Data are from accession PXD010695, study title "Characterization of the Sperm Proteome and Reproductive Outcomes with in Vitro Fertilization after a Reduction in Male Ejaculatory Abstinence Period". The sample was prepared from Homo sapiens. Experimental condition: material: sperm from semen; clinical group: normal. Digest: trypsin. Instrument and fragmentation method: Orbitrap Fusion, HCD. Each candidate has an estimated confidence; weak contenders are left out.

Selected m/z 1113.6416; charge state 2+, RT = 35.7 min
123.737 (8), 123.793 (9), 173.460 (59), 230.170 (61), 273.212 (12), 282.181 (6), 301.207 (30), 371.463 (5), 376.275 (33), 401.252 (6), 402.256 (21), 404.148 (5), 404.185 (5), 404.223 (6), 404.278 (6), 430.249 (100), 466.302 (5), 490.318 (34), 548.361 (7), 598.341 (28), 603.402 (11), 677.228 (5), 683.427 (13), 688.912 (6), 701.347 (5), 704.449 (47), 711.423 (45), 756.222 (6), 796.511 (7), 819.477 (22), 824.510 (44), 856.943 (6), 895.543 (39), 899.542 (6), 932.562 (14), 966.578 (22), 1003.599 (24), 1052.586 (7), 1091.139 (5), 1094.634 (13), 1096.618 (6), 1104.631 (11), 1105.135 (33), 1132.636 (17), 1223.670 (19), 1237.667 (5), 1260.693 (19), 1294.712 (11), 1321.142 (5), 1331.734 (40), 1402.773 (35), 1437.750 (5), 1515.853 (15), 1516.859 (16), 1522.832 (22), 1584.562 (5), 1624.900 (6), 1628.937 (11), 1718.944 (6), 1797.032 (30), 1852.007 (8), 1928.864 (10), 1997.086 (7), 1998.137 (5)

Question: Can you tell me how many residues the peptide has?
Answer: Its length is 17 residues.

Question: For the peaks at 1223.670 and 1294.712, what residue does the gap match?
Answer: A residue mass of 71.037, that of alanine (A), matches the observed gap of 71.042.

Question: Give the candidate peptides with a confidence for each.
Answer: [TMT6plex]-AEPALLAAQEALDTLNK[TMT6plex]
How sure: firm
Alternative assignments: n/a

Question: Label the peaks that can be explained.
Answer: b2 at 430.249; cleaved tag at 230.170; y4 at 704.449; b5 at 711.423; b6 at 824.510; y10 at 1331.734; b7 at 895.543; y11 at 1402.773; y2 at 490.318; prec-NH3^2 at 1105.135; y1 at 376.275; y15 at 1797.032; b1 at 301.207; b4 at 598.341; y7 at 1003.599; y5 at 819.477; b13 at 1522.832; b8 at 966.578; a2 at 402.256; b10 at 1223.670; y9 at 1260.693; y8 at 1132.636; y12 isotope at 1516.859; y12 at 1515.853; y6 at 932.562; b9 at 1094.634; a5 at 683.427; a1 at 273.212; prec-H2O^2 at 1104.631; y3 at 603.402; b11 at 1294.712; y13 at 1628.937; a6 at 796.511; internal PAL at 282.181; b15-H2O at 1718.944; internal PALLA at 466.302

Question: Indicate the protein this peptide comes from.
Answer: Dynein axonemal heavy chain 17 (DNAH17, Q9UFH2), residues 3129 to 3145.